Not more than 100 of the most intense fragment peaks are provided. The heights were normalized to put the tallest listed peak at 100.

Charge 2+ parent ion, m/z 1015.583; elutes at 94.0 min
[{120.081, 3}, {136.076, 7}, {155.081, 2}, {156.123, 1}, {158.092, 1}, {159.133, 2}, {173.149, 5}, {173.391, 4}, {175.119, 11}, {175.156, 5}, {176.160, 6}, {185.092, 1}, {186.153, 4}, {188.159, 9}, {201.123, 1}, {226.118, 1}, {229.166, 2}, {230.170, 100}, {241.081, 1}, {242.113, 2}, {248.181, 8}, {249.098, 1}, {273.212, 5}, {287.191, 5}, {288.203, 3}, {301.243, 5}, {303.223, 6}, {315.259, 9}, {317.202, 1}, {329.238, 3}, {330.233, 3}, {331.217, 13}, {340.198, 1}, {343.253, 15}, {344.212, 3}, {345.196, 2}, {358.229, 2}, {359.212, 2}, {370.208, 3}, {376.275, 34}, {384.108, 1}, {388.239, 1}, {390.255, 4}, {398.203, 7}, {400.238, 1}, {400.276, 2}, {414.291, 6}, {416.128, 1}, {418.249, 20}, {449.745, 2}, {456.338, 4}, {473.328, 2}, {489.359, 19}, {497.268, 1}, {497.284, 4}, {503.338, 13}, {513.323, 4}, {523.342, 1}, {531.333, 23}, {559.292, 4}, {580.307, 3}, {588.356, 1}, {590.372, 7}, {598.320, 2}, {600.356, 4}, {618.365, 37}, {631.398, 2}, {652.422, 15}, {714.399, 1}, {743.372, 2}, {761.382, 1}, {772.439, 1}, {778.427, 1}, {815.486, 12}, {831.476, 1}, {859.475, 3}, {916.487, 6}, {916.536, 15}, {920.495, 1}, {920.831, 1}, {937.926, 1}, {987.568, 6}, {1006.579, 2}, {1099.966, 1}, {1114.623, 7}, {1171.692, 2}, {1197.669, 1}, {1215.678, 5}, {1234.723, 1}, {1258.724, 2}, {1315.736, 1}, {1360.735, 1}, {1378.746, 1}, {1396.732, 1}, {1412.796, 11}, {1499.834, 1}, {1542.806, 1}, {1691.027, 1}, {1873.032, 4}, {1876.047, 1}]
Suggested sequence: (tmt)-TSLSPGSGVVTYYLK(tmt) (very high)
Molecular formula: C88[13C]8H154N18[15N]2O27 | Theoretical neutral mass: 2029.1501 Da | Cleavages seen: 13 of 14 | Measured neutral mass: 2029.151 Da | Residues whose order the peaks leave open: none
Peak assignments: imm Y (136.076), internal PG (155.081), internal SP (185.092), internal SL (201.123), tag ion (230.170), internal SPG (242.113), a1 (303.223), b1 (331.217), y1 (376.275), a2 (390.255), internal PGSGV (398.203), b2-18 (400.238), b2 (418.249), y2 (489.359), internal PGSGVV (497.268), a3 (503.338), b3-18 (513.323), b3 (531.333), a4 (590.372), b4-18 (600.356), b4 (618.365), y3 (652.422), b6 (772.439), y4 (815.486), a7 (831.476), b7 (859.475), b8 (916.487), y5 (916.536), p-18^2 (1006.579), b10 (1114.623), y8 (1171.692), b11-18 (1197.669), b11 (1215.678), y9 (1258.724), y10 (1315.736), b12-18 (1360.735), b12 (1378.746), y11 (1412.796), y12 (1499.834)

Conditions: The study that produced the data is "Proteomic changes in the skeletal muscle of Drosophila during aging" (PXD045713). Sample origin: Drosophila melanogaster. Conditions of this sample: run type: fraction series; strain: w1118; material: thorax (skeletal muscle), male; mixed conditions: age 1 week and 8 weeks; fraction: 6. The peptides come from proteins digested with trypsin. Acquisition: HCD on Orbitrap Fusion.